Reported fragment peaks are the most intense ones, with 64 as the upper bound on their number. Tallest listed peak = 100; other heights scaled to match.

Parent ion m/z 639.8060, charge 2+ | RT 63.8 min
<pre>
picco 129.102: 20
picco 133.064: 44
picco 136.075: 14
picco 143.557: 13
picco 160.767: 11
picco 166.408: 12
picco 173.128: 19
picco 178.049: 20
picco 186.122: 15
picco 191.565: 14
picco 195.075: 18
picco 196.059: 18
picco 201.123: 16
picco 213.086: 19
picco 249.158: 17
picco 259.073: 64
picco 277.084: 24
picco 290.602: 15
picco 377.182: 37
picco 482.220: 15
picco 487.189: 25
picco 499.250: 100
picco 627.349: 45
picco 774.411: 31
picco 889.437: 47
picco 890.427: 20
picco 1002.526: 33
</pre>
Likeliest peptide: EM(+15.99)IDFKPPTAN
Est. probability: 99%
Competing matches: n/a
PTMs: oxidation on M2 | Chemical formula: C56H87N13O19S | Calculated monoisotopic mass: 1277.5962 Da | Mass error: +1.0 ppm | Explained intensity: 56% | Backbone bonds with an ion: 5 of 10 | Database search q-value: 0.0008 | Order not fixed by the main ion series: E1-M2, P7-N11
Ion assignments: 213.086 = b2-CH4SO, 259.073 = b2-H2O, 277.084 = b2, 482.220 = y5-NH3, 487.189 = b4-H2O, 499.250 = y5, 627.349 = y6, 774.411 = y7, 889.437 = y8, 1002.526 = y9

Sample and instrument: Species sampled: Arabidopsis thaliana. Experimental condition: material: leaf; extract: anti-GFP immunoprecipitate, on-bead tryptic digest. The digestion used trypsin. Note that the instrument was LTQ Orbitrap.